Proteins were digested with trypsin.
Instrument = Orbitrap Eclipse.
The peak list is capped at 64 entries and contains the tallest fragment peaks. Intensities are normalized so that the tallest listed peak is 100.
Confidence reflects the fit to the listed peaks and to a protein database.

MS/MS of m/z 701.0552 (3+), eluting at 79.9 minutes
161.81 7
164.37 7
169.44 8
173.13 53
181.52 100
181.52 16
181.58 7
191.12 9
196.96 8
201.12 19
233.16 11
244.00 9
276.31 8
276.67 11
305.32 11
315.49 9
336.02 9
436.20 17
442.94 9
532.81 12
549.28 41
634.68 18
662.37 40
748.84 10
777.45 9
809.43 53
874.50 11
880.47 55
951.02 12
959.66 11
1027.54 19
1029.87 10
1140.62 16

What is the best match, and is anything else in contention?
  SLFEKDKLLFAFLLC(cam)TR	99%

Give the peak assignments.
a2	173.13
b2	201.12
y3	436.20
y4	549.28
y5	662.37
y6	809.43
y7	880.47
y15²⁺	951.02
y8	1027.54
y9	1140.62

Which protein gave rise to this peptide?
AAA+ ATPase domain-containing protein (CHLRE_16g685450v5, A0A2K3CUR8), residues 3446 to 3462.

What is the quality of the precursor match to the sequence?
Theoretical m/z 701.0553; mass error -0.2 ppm.

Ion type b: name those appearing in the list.
b2.

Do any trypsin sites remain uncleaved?
2, after K5 and K7.